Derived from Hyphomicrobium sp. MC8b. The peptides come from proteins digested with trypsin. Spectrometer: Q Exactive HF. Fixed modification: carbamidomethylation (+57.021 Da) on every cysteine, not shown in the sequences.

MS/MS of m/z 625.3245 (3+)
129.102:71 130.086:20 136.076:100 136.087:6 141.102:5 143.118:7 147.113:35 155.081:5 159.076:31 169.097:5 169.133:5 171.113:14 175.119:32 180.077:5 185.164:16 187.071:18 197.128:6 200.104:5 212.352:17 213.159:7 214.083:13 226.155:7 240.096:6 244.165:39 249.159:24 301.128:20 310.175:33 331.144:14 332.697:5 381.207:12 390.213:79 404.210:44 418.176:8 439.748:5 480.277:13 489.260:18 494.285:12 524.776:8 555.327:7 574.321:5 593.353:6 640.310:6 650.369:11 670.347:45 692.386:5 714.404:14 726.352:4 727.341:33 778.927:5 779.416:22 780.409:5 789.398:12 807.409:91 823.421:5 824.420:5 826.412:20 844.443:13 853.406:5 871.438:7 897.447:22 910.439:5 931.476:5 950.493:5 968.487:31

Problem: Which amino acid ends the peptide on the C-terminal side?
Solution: The residue is lysine (K).

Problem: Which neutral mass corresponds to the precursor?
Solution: In daltons, 1872.952, from (m/z − 1.00728) × 3.

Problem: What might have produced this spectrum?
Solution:
- DGVLRDHIAAVSCGLYK (99%)

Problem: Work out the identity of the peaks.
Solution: imm(Y) at 136.076, y1-H2O at 129.102, y1 at 147.113, y2 at 310.175, y6 at 727.341, y9 at 968.487, y8 at 897.447, y1-NH3 at 130.086, y7 at 826.412, b9^2+ at 489.260, int(CGL) at 331.144, y4 at 480.277, int(AVSC) at 418.176, b10^2+ at 524.776, y5 at 640.310, b14^2+ at 726.352

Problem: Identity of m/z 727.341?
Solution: The signal at m/z 727.341 corresponds to y6, namely the last 6 residues (SCGLYK), charge 1+.

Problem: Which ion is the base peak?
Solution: The annotation at m/z 136.076 is imm(Y), which stands for the immonium ion of tyrosine.

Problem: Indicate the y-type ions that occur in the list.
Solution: y1, y2, y4, y5, y6, y7, y8 and y9.